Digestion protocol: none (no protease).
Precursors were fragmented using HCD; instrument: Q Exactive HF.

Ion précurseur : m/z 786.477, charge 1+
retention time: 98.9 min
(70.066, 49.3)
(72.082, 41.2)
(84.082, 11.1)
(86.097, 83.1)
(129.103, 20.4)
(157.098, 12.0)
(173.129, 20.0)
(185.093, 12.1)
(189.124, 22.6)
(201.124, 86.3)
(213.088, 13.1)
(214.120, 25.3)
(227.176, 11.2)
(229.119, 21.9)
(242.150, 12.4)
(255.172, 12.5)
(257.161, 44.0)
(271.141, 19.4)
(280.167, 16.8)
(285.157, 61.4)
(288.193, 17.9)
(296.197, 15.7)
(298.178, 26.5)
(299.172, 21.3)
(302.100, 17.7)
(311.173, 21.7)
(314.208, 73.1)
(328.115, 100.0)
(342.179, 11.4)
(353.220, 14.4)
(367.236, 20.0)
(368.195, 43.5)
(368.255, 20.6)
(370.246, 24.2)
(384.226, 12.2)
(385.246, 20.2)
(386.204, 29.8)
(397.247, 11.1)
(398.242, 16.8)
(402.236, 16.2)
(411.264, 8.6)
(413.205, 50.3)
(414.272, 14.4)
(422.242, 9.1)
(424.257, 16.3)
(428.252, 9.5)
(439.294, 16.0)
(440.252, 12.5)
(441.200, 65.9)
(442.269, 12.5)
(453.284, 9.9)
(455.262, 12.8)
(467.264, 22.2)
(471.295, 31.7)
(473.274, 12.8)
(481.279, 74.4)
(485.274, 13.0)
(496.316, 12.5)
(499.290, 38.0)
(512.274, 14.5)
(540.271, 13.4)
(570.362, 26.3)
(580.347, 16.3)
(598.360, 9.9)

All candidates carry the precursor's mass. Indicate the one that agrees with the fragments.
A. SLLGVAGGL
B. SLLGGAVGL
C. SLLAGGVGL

Option C, SLLAGGVGL. Matched b and y ion counts: 5 for A, 8 for B and 10 for C.

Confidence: 0.99
Matched peaks: 189.12 y2, 288.19 y3, 402.24 y5, 473.27 y6, 201.12 b2, 314.21 b3, 385.25 b4, 442.27 b5, 499.29 b6, 598.36 b7, 367.24 b4-H2O, 424.26 b5-H2O, 481.28 b6-H2O, 580.35 b7-H2O, 173.13 a2, 414.27 a5, 471.30 a6, 570.36 a7, 214.12 int(GGV), 242.15 int(LAG), 271.14 int(GGVG), 285.16 int(AGGV), 299.17 int(LAGG), 72.08 immonium V, 86.10 immonium L/I